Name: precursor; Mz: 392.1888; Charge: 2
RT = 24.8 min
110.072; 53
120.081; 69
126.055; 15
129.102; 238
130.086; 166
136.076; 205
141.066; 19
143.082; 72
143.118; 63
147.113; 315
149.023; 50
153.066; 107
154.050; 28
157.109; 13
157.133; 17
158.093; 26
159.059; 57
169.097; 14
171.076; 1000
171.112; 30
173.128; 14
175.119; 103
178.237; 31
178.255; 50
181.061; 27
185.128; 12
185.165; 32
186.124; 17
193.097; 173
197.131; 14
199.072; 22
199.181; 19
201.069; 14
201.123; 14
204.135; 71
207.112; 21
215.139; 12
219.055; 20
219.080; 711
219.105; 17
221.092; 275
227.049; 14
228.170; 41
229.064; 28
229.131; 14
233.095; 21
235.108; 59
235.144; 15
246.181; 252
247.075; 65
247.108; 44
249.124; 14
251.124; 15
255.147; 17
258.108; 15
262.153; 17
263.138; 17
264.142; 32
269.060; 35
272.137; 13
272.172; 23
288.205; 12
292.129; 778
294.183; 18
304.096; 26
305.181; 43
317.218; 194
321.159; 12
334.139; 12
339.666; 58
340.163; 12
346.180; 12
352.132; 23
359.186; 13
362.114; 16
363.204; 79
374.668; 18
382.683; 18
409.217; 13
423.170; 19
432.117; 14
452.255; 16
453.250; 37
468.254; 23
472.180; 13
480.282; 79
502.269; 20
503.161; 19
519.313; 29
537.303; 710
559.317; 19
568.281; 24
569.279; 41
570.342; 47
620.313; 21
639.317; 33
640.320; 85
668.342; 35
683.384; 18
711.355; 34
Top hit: DMGYAVK
Match probability: 99%
Theoretical neutral mass: 782.3633 Da; Explained intensity: 51%; Backbone bonds with an ion: 6 of 6; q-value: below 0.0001; Measured neutral mass: 782.363 Da
Peak assignments: 147.113 -> y1 | 246.181 -> y2 | 317.218 -> y3 | 480.282 -> y4 | 537.303 -> y5 | 668.342 -> y6 | 247.075 -> b2 | 304.096 -> b3 | 129.102 -> y1-H2O | 130.086 -> y1-NH3 | 228.170 -> y2-H2O | 229.064 -> b2-H2O | 219.080 -> a2 | 292.129 -> internal GYA | 352.132 -> internal MGY | 423.170 -> internal MGYA | 136.076 -> imm. Y

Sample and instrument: Biological source: Moorella thermoacetica ATCC 39073. Conditions of this sample: strain: ATCC 39073. enzyme=trypsin. The instrument was Orbitrap Fusion Lumos, and the fragmentation method was HCD.